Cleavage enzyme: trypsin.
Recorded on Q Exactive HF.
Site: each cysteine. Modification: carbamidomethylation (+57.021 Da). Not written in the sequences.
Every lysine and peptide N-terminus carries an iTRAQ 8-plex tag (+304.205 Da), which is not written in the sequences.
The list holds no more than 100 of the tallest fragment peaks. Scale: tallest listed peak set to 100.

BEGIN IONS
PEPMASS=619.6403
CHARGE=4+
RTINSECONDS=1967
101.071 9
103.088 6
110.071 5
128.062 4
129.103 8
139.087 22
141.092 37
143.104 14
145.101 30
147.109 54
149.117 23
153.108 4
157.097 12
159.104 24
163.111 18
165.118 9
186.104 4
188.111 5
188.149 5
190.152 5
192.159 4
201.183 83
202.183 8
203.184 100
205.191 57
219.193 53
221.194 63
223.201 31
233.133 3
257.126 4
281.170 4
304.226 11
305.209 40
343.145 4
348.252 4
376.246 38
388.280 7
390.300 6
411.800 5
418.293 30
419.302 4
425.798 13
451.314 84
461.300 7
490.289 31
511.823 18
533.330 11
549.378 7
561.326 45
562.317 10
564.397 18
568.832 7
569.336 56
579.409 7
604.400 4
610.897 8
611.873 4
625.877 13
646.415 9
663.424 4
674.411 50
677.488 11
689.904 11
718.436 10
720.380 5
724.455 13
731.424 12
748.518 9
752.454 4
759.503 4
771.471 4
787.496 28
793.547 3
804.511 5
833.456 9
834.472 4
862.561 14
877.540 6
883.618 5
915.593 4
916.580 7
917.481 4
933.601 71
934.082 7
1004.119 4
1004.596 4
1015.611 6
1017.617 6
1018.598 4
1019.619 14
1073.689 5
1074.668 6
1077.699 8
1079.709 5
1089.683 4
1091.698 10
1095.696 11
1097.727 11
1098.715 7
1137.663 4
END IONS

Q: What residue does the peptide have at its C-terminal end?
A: That is lysine (K).

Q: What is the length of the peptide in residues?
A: The peptide has 11 residues.

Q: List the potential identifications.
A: LKGDDLQTIKK (confidence 99%)

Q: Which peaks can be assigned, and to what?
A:
101.07  imm Q
305.21  whole tag
390.30  a1
418.29  b1
425.80  b2^2+
451.31  y1
511.82  b4^2+
549.38  y4^2+
569.34  b5^2+
604.40  y5-18^2+
625.88  b6^2+
689.90  b7^2+
731.42  b8-18^2+
883.62  y2
1004.12  b10-18^2+
1137.66  b5

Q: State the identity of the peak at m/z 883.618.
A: m/z 883.618: y2, the last 2 residues (KK), charge 1+.

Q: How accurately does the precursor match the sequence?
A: Taking 619.6449 as the calculated m/z, the error equals -7.5 ppm.

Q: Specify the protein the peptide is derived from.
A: RRM domain-containing protein (A0A8C2S3V3), residues 176 to 186 (not unique: other genes encoding it, 2).